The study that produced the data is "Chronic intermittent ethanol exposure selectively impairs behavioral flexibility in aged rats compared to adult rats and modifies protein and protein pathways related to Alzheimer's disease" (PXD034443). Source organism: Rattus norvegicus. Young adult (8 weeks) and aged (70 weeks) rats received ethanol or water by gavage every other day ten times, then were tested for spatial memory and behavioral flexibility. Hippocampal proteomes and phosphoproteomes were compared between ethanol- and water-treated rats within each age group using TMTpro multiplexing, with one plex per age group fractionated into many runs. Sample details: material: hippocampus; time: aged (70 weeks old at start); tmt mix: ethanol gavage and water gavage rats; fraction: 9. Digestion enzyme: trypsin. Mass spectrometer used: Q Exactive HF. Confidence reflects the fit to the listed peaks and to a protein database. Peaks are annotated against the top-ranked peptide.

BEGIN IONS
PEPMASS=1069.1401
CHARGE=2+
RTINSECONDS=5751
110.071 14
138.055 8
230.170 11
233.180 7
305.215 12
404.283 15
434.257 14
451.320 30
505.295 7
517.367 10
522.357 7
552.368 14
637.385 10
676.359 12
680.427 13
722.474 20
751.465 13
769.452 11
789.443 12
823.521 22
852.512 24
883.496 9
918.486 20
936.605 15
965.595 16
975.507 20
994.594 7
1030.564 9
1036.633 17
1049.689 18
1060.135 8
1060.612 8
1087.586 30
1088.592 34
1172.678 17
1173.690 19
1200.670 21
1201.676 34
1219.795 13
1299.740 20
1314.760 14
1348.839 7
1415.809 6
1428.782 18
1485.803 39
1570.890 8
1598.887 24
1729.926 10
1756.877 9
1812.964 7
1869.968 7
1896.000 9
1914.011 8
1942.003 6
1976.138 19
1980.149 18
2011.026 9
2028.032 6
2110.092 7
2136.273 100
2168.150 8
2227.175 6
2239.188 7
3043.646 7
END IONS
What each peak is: 305.215 (tag ion) | 434.257 (b1+) | 451.320 (y1+) | 505.295 (b2+) | 552.368 (y2+) | 676.359 (b4+) | 722.474 (y4+) | 789.443 (b5+) | 823.521 (y5+) | 852.512 (y14++) | 918.486 (b6+) | 936.605 (y6+) | 975.507 (b7+) | 1049.689 (y7+) | 1060.135 (precursor-H2O++) | 1088.592 (b8+) | 1201.676 (b9+) | 1219.795 (y9+) | 1314.760 (b10+) | 1348.839 (y10+) | 1415.809 (b11+)
Best match: [TMTpro]-EAGNLEGILLTGLTK[TMTpro] (prob. 99%)
Calculated monoisotopic mass: 2136.2651 Da | Intensity explained: 36% | Measured neutral mass: 2136.266 Da | Stretches of unproven order: G3-N4, G12-L13